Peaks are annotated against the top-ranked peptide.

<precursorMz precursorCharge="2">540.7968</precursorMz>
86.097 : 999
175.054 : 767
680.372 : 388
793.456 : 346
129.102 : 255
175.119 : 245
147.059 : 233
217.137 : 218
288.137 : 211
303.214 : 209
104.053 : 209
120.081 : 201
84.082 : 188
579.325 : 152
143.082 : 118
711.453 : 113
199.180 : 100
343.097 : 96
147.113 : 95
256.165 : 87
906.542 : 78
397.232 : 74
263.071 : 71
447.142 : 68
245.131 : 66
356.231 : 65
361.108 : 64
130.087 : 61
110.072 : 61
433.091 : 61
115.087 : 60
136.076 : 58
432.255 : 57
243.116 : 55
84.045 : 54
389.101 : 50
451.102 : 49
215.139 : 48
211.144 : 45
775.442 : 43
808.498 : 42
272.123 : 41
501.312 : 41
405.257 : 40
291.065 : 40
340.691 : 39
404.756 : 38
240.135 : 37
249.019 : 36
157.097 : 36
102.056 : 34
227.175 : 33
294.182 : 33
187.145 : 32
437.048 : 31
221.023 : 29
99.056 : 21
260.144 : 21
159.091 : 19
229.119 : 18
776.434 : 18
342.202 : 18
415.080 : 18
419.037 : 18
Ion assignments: y1+ 175.119; y2+ 303.214; y3+ 432.255; y4+ 579.325; y5+ 680.372; y5++ 340.691; y6+ 793.456; y6++ 397.232; y7+ 906.542; b1+ 175.054; b2+ 288.137; y6-H2O+ 775.442; y6-NH3+ 776.434; a1+ 147.059; a2+ 260.144; internal-LT-CO 187.145; internal-IL-CO 199.180; internal-LT 215.139; internal-IL 227.175; imm. E-H2O 84.045; imm. K-NH3 84.082; imm. L/I 86.097; imm. E 102.056; imm. M 104.053; imm. F 120.081
Top candidate: [Carbamyl]-MILTFEKR (0.99)
Molecular formula: C48H81N13O13S | Matched intensity: 67% | Bond coverage: 7 of 7 | Precursor neutral mass: 1079.579 Da | Residues whose order the peaks leave open: none

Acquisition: The sample derives from Homo sapiens. Conditions of this sample: material: lung tissue; clinical group: lung squamous cell carcinoma tumor; method: label-free LC-MS/MS, Q Exactive, basic reversed-phase fractionation; fraction: bRPLC fraction 02. Protein cleavage by trypsin. Fragmentation = HCD.